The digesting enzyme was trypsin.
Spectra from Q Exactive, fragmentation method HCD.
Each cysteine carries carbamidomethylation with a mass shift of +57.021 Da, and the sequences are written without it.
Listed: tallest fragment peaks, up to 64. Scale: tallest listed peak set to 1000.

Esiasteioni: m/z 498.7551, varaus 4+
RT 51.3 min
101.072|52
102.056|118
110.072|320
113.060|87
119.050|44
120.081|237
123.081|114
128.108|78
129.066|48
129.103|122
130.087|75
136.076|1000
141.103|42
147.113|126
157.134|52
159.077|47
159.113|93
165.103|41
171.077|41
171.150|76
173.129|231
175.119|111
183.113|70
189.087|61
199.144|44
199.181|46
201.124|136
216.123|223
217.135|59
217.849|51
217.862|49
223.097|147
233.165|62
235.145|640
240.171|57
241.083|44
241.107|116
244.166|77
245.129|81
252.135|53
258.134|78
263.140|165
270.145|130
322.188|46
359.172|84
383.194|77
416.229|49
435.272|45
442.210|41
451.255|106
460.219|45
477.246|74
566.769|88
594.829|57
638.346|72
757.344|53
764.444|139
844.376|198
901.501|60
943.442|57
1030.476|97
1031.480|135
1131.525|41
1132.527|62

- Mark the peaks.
  175.12 y1 +R; 322.19 y2 +F; 435.27 y3 +L; 764.44 y5 +SK[GG]; 901.50 y6 +H; 451.26 y6^2; 594.83 y9^2 +SSL; 638.35 y10^2 +S; 245.13 b2 +PF; 359.17 b3 +N; 460.22 b4 +T; 442.21 b4-H2O; 217.14 a2; 101.07 immonium Q; 102.06 immonium E; 110.07 immonium H; 120.08 immonium F

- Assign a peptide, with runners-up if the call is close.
  PFNTQESSSLHSK[GG]LFR (99%)

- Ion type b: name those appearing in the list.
  b2, b3 and b4.

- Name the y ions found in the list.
  y1, y2, y3, y5, y6, y9 and y10.